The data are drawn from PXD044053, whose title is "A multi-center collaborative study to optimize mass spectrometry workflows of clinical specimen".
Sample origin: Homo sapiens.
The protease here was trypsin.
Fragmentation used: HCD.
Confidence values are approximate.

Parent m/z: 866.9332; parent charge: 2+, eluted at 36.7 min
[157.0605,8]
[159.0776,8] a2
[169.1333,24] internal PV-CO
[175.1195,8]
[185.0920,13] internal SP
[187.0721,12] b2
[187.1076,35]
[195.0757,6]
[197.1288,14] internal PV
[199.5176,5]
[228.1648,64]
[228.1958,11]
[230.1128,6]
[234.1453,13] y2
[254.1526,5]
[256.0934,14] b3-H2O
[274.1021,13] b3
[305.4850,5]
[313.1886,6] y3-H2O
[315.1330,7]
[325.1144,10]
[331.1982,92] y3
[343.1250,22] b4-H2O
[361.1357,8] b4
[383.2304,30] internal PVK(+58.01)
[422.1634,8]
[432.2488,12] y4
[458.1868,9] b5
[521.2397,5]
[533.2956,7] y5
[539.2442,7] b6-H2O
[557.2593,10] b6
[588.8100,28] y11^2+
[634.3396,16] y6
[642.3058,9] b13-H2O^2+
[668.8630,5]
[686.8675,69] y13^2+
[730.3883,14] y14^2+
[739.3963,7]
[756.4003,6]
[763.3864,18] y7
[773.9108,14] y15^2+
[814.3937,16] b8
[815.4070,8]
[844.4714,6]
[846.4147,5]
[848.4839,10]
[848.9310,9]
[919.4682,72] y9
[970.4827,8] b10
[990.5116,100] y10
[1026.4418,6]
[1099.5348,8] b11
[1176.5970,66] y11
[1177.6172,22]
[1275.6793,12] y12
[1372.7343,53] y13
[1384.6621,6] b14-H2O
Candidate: ADSSPVK(+58.01)AGVETTTPSK (prob. 0.75)
Neutral mass: 1731.852 Da